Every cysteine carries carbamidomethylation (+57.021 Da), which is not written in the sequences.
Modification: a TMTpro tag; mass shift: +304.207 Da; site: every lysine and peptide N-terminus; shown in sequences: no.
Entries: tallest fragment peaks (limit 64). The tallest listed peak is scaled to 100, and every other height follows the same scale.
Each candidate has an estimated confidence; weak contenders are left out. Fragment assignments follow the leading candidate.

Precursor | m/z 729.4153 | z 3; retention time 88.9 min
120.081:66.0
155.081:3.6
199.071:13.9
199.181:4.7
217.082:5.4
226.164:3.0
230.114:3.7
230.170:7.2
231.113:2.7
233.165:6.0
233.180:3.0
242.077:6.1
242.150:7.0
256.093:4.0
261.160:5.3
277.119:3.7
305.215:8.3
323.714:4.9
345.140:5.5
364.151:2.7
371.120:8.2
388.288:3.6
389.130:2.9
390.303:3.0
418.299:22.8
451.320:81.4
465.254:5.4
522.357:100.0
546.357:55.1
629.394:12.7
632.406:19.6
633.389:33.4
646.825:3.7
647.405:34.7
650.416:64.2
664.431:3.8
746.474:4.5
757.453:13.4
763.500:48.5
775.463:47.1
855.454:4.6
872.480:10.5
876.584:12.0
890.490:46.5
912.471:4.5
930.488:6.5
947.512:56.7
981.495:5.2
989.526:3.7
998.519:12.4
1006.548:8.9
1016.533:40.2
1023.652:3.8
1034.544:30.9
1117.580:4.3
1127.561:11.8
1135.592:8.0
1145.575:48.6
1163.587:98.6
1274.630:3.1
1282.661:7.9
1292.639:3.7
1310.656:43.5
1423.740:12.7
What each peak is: {"imm(F)": 120.08, "int SE-H2O": 199.07, "int SE": 217.08, "y1^2+": 226.16, "int QT": 230.11, "int FL-CO": 233.17, "int LQ": 242.15, "int FL": 261.16, "int EF": 277.12, "whole tag": 305.22, "int TQD": 345.14, "int SEF": 364.15, "int DGSE": 389.13, "a1": 390.30, "b1": 418.30, "y1": 451.32, "y2": 522.36, "b2": 546.36, "b3-H2O": 629.39, "y3-H2O": 632.41, "y3-NH3": 633.39, "b3": 647.41, "y3": 650.42, "y4-NH3": 746.47, "b4-H2O": 757.45, "y4": 763.50, "b4": 775.46, "b5-H2O": 872.48, "y5": 876.58, "b5": 890.49, "b6-NH3": 930.49, "b6": 947.51, "a7": 1006.55, "b7-H2O": 1016.53, "y6": 1023.65, "b7": 1034.54, "a8": 1135.59, "b8-H2O": 1145.58, "b8": 1163.59, "a9": 1282.66, "b9-H2O": 1292.64, "b9": 1310.66, "b10": 1423.74}
Best candidate: LQTQDGSEFLLQAK
Match probability: 99%
Theoretical neutral mass: 2185.2240 Da | Error: +0.0 ppm | Bond coverage: 13 of 13 | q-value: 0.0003 | Precursor neutral mass: 2185.224 Da

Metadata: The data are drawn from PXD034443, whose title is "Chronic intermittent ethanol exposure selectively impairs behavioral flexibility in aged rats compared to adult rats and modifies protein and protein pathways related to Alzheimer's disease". The sample comes from Rattus norvegicus. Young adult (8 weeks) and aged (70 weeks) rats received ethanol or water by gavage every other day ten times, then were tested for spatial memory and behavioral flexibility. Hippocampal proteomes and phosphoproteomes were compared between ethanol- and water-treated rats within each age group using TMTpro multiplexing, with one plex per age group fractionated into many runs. Experimental condition: material: hippocampus; time: young adult (8 weeks old at start); tmt mix: ethanol gavage and water gavage rats; fraction: 4. The proteins were cleaved with trypsin. Run on Q Exactive HF.